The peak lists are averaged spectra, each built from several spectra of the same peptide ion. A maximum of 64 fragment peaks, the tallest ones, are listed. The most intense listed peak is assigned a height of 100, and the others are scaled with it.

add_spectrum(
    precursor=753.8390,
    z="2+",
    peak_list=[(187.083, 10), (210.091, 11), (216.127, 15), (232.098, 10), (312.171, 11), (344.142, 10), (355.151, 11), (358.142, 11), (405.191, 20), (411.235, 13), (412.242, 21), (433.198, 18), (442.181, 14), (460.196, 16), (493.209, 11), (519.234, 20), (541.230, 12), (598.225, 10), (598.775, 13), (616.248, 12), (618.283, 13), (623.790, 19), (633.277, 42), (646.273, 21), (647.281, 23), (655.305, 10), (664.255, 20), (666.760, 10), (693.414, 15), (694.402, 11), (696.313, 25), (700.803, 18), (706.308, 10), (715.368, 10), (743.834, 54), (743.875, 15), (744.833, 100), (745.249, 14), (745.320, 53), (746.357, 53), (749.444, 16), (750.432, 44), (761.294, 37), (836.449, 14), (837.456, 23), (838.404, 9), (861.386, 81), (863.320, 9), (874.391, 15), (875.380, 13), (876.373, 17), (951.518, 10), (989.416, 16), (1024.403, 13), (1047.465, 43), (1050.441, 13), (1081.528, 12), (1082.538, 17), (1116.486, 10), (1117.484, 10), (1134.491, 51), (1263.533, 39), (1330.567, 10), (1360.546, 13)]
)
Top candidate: DKESWDLNNEEK - 0.99
Modified residues: none
Elemental formula: C63H95N17O26
Calculated mass: 1505.6634 Da
Share of listed intensity explained: 54%
Backbone bonds with an ion: 11 of 11
Marked peaks: a(2) 216.127, b(3)-18 355.151, y(3) 405.191, b(4)-18 442.181, b(4) 460.196, y(4) 519.234, b(10)^2+ 616.248, a(5) 618.283, y(5) 633.277, b(5) 646.273, y(11)^2+ 696.313, p-18^2+ 744.833, p-17^2+ 745.320, y(6) 746.357, b(6) 761.294, y(7) 861.386, b(7) 874.391, b(7) M+1 875.380, y(8) 1047.465, y(9)-18 1116.486, y(9)-17 1117.484, y(9) 1134.491, y(10) 1263.533, b(11) 1360.546

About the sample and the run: This sample is of Zea mays origin. Fragmented using CID.